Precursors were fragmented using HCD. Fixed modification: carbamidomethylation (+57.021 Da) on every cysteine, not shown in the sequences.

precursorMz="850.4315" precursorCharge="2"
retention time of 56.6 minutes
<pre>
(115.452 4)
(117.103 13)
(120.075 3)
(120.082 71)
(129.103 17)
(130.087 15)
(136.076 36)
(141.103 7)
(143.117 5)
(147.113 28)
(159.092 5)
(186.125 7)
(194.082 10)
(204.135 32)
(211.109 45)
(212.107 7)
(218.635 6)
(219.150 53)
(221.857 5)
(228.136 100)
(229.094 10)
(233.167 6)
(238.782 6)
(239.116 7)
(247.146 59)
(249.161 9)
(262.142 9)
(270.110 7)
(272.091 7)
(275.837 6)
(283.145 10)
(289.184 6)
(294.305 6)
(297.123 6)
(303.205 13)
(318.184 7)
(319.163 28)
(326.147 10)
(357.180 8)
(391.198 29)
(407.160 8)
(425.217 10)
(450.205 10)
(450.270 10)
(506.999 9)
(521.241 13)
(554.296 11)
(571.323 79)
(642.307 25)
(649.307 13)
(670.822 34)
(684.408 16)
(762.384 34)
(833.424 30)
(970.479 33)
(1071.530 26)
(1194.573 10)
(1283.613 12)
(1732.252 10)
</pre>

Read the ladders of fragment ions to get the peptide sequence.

For precursor m/z 850.4315 and charge 2+: neutral mass 1698.848 Da.

y ladder, starting at 19.018 for water plus a proton, read from the C-terminus:
y1 147.113: +128.095 = K
y2 262.142: +115.029 = D
y3 319.163: +57.021 = G
y4 450.205: +131.042 = M
y5 521.241: +71.036 = A
y6 649.307: +128.066 = Q
y7 762.384: +113.077 = L/I
y8 833.424: +71.040 = A
y9 970.479: +137.055 = H
y10 1071.530: +101.051 = T
y12 1283.613: +212.083 = a gap that may be D + P (this step gives no order)
Difference between MH+ and the last y ion: 416.24 = a stretch that the mass alone does not identify

Partial sequence: [416.24 Da][212.083 Da]THALQAMGDK. Read L as L or I.

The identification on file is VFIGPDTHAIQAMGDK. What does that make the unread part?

Gap 416.24 -> VFIG (416.242)
Gap 212.083 -> PD (212.080)
Whole peptide: calculated 1698.840 Da, measured 1698.848.

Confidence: very high
Peaks accounted for: 120.082 is imm F, 129.103 is y1-H2O, 130.087 is y1-NH3, 147.113 is y1, 219.150 is a2, 239.116 is int TH, 247.146 is b2, 262.142 is y2, 270.110 is int GPD, 318.184 is int FIG, 319.163 is y3, 425.217 is b8-H2O^2+, 450.205 is y4, 521.241 is y5, 642.307 is y12^2+, 649.307 is y6, 670.822 is y13^2+, 762.384 is y7, 833.424 is y8, 970.479 is y9, 1071.530 is y10, 1283.613 is y12